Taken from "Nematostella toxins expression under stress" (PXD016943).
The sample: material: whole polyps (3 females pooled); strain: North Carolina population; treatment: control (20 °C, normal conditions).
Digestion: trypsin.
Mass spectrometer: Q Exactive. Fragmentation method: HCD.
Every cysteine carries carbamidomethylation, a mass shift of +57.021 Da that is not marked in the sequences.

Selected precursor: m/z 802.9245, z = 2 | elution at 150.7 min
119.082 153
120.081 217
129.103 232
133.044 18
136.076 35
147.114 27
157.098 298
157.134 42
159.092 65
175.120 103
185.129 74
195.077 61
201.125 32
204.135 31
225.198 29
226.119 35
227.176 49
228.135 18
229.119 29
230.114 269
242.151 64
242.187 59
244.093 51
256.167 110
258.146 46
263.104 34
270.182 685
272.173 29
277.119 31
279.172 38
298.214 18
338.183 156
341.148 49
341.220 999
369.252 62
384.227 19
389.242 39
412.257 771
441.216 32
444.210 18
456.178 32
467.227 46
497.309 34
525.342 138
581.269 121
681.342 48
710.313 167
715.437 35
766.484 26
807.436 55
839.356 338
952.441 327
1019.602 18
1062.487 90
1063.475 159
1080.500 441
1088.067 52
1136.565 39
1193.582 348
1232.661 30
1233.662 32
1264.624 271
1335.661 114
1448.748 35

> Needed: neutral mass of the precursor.
The value is 1603.834 Da, the product of (m/z − 1.00728) and 2.

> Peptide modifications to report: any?
Yep: carbamylation on the N-terminus.

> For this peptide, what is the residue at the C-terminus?
It is arginine (R).

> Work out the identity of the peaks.
129.103: a1+
136.076: immonium Y
157.098: b1+
157.134: int LA-CO
175.120: y1+
185.129: int LA
242.151: int IQ
242.187: a2+
244.093: int EN
256.167: int LAA
270.182: b2+
338.183: y2+
341.220: b3+
369.252: int LAAI
384.227: int AAIQ
412.257: b4+
467.227: y3+
525.342: b5+
581.269: y4+
710.313: y5+
766.484: b7+
839.356: y6+
952.441: y7+
1062.487: y8-H2O+
1063.475: y8-NH3+
1080.500: y8+
1193.582: y9+
1264.624: y10+
1335.661: y11+
1448.748: y12+

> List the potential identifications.
(carb)-LLAAIQLEENEYR (90%)

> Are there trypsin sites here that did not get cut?
It has none.

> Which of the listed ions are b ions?
b1, b2, b3, b4, b5 and b7.

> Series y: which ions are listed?
y1, y2, y3, y4, y5, y6, y7, y8, y9, y10, y11 and y12.

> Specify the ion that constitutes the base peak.
It is b3+ at m/z 341.220: the first 3 residues (LLA), charge 1+.